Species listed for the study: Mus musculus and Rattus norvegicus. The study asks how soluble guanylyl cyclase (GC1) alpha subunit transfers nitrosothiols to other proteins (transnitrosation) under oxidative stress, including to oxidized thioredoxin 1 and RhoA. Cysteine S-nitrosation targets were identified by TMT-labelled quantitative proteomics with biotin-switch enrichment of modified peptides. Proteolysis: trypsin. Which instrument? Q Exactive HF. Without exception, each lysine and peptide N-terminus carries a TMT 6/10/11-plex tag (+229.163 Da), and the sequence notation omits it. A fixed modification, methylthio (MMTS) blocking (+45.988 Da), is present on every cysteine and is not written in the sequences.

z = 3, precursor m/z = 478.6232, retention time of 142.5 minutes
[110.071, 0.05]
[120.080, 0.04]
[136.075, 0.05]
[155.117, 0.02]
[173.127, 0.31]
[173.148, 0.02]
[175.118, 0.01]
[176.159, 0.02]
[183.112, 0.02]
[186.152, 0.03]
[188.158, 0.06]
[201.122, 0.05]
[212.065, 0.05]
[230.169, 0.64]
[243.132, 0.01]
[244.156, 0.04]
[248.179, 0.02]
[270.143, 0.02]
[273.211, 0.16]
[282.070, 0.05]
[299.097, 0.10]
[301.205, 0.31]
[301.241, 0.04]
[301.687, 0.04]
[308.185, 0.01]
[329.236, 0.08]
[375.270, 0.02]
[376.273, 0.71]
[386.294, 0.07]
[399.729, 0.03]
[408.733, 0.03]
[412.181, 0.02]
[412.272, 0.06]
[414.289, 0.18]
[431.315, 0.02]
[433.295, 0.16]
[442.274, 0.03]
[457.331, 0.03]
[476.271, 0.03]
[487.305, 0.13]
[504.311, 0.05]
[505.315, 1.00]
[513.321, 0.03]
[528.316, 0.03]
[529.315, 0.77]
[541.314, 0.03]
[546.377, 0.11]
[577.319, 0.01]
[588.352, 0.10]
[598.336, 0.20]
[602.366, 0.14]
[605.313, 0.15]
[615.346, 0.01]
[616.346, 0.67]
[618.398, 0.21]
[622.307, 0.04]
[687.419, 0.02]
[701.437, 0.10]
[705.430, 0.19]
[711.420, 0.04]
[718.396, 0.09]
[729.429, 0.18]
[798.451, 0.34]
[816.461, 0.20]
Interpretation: AIDSLSIEK
Confidence in the match: 99%
PTMs: only the fixed ones; Formula: C58[13C]8H114N12[15N]2O20; Matched intensity: 78%; Backbone bonds with an ion: 8 of 8; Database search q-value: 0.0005; Observed mass: 1432.848 Da; Order not shown by the fragments: none
Peak annotations: 173.127 int SL-CO; 183.112 int SL-H2O; 201.122 int SL; 230.169 tag ion; 243.132 int IE; 244.156 y2-H2O(2+); 273.211 a1; 301.205 b1; 376.273 y1; 386.294 a2; 414.289 b2; 487.305 y2-H2O; 505.315 y2; 529.315 b3; 588.352 a4; 598.336 b4-H2O; 616.346 b4; 618.398 y3; 687.419 y4-H2O; 701.437 a5; 705.430 y4; 711.420 b5-H2O; 729.429 b5; 798.451 b6-H2O; 816.461 b6